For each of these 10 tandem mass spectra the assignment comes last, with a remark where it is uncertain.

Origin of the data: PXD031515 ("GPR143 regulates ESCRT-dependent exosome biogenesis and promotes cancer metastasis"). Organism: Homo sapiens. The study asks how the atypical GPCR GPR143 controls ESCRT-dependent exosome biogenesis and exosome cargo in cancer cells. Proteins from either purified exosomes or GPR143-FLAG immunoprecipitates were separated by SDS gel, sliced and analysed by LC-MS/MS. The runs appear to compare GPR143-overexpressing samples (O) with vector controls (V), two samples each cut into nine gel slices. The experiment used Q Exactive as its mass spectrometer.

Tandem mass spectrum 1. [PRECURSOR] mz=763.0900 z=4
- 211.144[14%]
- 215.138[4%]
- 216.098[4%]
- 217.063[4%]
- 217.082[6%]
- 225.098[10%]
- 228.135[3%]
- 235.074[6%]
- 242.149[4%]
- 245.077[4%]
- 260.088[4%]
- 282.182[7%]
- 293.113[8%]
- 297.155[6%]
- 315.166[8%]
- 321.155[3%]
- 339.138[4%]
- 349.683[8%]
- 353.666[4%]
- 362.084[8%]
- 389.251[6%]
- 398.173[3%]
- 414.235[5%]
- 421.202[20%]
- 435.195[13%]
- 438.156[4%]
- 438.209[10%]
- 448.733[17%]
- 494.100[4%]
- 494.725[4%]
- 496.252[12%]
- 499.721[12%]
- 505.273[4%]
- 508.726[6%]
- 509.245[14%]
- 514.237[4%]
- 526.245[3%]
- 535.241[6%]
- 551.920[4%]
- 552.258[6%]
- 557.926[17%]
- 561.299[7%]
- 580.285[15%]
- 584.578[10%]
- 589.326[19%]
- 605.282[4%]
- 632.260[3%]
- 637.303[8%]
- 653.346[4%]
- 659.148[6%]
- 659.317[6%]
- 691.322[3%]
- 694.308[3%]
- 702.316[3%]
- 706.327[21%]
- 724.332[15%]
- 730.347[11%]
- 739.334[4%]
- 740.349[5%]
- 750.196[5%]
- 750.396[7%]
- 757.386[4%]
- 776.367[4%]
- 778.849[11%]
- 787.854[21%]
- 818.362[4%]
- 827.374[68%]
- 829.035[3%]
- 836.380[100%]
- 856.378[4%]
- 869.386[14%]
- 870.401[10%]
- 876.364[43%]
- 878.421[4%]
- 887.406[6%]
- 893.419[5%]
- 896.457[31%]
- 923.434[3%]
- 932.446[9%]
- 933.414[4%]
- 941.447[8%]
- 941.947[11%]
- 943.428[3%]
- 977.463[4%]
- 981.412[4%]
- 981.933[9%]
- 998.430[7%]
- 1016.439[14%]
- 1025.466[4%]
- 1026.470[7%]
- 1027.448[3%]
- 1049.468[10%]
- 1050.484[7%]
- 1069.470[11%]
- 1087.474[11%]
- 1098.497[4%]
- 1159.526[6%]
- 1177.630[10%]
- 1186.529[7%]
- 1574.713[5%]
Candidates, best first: no reliable match

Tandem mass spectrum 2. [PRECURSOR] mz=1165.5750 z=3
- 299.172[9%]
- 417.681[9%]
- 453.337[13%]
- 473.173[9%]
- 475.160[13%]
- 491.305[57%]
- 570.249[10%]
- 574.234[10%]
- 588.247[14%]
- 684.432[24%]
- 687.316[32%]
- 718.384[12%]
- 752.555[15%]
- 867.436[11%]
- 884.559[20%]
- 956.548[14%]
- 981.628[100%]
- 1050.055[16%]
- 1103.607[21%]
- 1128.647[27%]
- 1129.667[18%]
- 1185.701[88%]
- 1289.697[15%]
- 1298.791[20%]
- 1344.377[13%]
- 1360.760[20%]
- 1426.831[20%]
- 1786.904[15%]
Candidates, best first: unidentified

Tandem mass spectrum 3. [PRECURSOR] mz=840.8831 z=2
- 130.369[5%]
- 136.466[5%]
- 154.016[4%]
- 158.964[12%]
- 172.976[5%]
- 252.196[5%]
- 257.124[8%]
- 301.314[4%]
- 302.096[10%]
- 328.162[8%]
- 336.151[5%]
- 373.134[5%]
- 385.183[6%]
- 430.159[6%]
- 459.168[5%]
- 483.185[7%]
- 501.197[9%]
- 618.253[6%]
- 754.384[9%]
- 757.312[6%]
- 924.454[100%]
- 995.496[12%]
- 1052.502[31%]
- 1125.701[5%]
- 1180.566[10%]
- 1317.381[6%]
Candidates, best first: unidentified

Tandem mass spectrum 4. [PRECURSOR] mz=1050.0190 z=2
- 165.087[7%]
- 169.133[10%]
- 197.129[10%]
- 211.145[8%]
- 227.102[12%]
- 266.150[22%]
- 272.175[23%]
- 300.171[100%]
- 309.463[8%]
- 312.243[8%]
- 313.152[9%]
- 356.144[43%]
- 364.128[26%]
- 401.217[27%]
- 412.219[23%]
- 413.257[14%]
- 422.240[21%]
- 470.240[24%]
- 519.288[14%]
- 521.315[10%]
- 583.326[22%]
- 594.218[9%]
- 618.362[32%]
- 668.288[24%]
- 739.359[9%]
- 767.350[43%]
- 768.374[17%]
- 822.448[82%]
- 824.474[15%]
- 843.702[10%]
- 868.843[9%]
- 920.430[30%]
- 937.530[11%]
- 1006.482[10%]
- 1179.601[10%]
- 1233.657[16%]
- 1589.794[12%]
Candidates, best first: unassigned

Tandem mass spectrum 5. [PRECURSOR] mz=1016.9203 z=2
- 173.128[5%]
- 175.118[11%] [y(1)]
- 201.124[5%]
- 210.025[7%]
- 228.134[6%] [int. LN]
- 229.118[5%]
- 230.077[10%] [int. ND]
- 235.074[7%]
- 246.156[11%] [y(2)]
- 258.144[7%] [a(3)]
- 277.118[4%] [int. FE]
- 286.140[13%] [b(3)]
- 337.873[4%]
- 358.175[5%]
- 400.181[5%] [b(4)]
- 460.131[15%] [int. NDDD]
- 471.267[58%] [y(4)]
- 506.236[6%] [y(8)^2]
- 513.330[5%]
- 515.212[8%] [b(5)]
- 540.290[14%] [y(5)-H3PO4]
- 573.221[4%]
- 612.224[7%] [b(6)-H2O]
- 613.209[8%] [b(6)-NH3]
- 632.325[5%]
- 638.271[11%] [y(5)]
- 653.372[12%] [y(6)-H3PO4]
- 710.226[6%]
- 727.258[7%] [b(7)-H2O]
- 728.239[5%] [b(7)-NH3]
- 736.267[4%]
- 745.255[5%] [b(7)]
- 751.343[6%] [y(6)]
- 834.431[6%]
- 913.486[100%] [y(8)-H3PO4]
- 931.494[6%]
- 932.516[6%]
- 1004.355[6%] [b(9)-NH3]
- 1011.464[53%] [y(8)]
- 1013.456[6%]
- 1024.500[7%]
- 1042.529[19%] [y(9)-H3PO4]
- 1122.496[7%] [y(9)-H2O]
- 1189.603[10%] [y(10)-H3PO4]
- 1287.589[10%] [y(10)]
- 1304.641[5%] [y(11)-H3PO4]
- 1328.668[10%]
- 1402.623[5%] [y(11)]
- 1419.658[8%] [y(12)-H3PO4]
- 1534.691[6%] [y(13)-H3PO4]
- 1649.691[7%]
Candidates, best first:
* DGLNDDDFEPYLS[+79.9663]PQAR isolated at M+1, probability 99%

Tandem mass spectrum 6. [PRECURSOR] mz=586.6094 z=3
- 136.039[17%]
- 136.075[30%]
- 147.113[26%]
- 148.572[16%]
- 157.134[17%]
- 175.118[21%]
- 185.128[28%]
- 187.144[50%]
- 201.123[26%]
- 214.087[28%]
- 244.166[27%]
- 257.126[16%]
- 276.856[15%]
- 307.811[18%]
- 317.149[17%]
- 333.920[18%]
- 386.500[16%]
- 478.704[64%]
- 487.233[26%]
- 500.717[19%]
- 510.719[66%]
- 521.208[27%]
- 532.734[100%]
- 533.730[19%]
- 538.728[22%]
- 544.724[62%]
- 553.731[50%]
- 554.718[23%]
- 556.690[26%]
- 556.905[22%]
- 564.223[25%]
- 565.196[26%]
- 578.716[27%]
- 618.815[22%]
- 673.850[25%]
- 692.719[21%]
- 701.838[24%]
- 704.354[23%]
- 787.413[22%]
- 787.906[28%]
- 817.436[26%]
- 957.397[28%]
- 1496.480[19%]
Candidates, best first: unknown

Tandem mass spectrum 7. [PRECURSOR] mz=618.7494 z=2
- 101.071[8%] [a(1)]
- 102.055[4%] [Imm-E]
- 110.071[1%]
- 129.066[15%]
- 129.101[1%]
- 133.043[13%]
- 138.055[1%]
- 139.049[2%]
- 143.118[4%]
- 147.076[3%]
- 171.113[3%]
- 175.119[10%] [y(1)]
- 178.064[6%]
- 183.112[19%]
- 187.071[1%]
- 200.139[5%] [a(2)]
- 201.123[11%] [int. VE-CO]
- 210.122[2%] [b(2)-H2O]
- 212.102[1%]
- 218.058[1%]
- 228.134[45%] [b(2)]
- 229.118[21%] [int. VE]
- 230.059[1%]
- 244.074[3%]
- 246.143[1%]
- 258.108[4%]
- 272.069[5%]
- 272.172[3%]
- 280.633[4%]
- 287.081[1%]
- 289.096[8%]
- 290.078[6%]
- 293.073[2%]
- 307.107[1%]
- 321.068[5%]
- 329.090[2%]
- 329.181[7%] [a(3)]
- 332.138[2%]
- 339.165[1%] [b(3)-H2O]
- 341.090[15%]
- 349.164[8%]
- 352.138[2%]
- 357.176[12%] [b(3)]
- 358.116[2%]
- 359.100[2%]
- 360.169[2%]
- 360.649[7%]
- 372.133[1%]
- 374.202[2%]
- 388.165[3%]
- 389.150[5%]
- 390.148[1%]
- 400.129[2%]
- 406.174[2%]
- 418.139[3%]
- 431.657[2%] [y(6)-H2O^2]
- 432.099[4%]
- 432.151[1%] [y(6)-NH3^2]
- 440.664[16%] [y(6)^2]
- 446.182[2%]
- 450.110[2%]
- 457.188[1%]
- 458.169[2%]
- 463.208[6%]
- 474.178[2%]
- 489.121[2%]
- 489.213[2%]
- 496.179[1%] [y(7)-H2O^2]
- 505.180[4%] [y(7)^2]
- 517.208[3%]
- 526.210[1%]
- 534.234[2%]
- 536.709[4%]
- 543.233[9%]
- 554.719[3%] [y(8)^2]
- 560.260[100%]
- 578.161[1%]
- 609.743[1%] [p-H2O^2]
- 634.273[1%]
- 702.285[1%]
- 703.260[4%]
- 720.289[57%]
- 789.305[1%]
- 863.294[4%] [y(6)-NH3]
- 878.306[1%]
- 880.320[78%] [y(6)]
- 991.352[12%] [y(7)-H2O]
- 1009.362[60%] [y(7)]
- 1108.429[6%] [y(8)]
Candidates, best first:
* QVETT[+79.9663]ET[+79.9663]LR, probability 50%
* QVET[+79.9663]TET[+79.9663]LR, probability 25%
* QVET[+79.9663]T[+79.9663]ETLR, probability 20%
Localization is not certain.

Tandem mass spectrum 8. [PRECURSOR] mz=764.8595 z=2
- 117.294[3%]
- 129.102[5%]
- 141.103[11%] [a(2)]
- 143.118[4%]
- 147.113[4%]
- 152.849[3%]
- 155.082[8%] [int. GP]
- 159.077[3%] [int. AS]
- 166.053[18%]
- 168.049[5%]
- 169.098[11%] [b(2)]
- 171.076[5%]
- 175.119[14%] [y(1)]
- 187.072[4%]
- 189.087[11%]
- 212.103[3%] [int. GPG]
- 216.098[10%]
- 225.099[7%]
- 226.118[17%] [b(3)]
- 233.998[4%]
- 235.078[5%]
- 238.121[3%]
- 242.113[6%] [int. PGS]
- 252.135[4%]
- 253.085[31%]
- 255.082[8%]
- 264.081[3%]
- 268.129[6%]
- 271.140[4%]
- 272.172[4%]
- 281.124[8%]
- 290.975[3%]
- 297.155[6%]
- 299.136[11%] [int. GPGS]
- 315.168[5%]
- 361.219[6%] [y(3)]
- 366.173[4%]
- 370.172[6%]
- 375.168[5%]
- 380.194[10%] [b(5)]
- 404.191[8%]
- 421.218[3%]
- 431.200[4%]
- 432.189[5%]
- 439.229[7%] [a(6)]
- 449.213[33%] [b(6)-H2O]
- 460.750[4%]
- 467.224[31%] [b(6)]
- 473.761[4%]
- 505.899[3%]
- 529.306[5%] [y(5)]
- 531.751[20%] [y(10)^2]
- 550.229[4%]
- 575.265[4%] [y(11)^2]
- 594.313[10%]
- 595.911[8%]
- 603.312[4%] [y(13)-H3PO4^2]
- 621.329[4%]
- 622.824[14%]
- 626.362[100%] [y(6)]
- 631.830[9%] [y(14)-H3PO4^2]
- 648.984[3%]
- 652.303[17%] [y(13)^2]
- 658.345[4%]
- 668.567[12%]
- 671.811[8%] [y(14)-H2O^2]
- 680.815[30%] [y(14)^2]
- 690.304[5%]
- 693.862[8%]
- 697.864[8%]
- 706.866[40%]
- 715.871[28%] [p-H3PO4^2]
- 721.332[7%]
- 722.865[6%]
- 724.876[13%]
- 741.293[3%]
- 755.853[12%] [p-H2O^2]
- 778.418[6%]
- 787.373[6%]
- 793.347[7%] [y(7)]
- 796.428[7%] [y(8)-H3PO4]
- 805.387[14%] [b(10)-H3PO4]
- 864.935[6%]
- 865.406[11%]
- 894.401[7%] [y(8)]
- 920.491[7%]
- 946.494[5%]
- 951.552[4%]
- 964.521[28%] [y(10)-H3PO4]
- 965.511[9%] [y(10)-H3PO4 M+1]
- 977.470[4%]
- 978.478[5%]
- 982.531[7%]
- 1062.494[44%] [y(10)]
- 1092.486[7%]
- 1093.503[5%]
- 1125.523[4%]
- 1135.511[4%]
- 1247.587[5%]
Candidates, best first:
* PAGPGSPATS[+79.9663]PPASVR, probability 90%
* PAGPGSPAT[+79.9663]SPPASVR, probability 10%
Localization is not certain.

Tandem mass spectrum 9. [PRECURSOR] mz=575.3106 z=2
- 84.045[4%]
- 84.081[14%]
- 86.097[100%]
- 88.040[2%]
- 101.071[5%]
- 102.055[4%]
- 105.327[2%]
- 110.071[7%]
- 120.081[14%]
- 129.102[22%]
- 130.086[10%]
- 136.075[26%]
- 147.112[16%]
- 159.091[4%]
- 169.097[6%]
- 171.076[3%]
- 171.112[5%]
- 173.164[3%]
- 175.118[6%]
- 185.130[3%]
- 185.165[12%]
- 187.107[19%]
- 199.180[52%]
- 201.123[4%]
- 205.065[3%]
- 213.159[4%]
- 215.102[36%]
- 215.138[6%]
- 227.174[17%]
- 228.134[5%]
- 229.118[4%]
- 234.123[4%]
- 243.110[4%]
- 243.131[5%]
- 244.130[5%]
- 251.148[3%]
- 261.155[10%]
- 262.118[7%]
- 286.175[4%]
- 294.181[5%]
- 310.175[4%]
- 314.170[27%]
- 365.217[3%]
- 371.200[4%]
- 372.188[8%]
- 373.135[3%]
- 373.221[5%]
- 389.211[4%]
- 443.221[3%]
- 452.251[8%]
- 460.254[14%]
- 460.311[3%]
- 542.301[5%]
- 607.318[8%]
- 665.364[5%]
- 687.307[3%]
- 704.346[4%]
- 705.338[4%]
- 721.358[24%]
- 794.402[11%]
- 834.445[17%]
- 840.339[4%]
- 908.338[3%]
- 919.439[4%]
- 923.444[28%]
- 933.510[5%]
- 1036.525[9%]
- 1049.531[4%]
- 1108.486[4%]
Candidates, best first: none found

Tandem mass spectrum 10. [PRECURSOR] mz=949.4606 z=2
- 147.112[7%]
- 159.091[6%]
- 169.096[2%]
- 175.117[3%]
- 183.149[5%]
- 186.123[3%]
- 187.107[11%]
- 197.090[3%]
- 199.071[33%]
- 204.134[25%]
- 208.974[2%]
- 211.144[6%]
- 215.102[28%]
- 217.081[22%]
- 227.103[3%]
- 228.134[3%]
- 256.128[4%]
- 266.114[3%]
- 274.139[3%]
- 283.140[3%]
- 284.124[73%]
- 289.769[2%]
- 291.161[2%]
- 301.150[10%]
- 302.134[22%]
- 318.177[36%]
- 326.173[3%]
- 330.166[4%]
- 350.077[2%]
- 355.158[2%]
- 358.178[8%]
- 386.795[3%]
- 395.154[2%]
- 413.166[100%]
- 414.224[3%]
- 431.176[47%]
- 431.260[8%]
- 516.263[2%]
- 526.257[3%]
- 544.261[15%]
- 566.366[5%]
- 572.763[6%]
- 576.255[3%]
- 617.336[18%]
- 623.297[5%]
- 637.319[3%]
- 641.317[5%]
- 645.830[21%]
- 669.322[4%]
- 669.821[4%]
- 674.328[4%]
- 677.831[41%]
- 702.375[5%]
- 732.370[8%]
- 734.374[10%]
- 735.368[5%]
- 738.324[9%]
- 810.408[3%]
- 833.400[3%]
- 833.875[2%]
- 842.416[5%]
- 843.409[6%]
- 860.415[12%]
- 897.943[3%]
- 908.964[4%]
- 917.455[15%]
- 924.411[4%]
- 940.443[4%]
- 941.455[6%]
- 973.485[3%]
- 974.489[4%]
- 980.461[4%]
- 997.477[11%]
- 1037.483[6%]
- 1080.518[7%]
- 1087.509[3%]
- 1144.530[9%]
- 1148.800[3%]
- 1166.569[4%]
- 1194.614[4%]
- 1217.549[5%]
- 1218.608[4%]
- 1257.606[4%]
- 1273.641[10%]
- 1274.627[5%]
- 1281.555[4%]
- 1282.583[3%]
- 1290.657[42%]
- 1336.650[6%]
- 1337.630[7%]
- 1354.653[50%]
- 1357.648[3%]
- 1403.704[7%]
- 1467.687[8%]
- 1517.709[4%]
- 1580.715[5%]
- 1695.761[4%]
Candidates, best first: unassigned